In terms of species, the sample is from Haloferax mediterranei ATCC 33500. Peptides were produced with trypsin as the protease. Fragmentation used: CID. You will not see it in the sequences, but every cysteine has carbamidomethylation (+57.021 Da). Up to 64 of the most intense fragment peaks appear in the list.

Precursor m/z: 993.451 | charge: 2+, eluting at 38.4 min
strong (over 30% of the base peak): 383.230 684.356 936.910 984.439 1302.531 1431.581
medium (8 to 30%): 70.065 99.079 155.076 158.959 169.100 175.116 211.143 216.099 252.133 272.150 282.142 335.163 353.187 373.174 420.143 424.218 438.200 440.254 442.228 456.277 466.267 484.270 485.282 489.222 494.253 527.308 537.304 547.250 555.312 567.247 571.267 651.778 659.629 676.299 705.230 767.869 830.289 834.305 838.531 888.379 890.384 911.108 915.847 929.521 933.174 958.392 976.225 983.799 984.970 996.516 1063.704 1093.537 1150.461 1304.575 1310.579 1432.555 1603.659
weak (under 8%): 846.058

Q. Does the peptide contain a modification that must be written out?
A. None to report.

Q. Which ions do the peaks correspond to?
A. y1 +R 175.116 | y4 +QED 547.250 | y5 +E 676.299 | y7 +VD 890.384 | y11 1302.531 | y11^2 651.778 | y12 +E 1431.581 | y14 +TA 1603.659 | y16^2 +AT 888.379 | y17^2 +P 936.910 | b2 +IP 211.143 | b4 +AT 383.230 | b5 +T 484.270 | b6 +A 555.312 | b7 +E 684.356 | b5-H2O 466.267 | b6-H2O 537.304 | a5 456.277 | precursor-H2O^2 984.439 | internal-PATTA 442.228 | internal-PATTAE 571.267 | imm(P) 70.065

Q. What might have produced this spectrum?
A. IPATTAEPAEDVDEQEDR, 99%

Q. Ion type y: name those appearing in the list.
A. y1, y4, y5, y7, y11, y12, y14, y16 and y17.

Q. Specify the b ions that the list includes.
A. b2, b4, b5, b6 and b7.